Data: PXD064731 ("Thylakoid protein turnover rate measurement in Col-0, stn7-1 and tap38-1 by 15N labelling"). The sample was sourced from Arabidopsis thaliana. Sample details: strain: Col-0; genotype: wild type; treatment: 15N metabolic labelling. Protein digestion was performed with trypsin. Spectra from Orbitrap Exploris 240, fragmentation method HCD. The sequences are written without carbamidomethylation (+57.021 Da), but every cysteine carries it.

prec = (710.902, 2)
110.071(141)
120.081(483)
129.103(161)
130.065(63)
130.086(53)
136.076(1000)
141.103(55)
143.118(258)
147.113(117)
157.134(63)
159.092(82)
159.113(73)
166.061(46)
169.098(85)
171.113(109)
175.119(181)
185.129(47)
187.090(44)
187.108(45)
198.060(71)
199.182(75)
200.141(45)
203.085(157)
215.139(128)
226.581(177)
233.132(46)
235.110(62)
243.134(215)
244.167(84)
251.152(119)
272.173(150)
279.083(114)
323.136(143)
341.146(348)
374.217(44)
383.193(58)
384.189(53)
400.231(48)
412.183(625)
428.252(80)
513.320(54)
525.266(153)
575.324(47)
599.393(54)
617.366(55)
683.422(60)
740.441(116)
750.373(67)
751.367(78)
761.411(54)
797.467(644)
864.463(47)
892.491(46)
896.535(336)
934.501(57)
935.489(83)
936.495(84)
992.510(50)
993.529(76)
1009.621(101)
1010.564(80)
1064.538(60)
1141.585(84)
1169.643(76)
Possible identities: {"[-17.0265]-QTQALVGGPLVQAR": "99%"}
Mods: cyclisation to pyroglutamate on the N-terminus
Molecular formula: C62H105N19O19
Share of listed intensity explained: 33%
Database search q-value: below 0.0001
Neutral mass: 1419.789 Da
Marked peaks: y8+ = 797.467; b4+ = 412.183; b3+ = 341.146; y9+ = 896.535; y1+ = 175.119; b5+ = 525.266; b3-H2O+ = 323.136; y7+ = 740.441; y10+ = 1009.621; y6+ = 683.422; a4+ = 384.189; y3+ = 374.217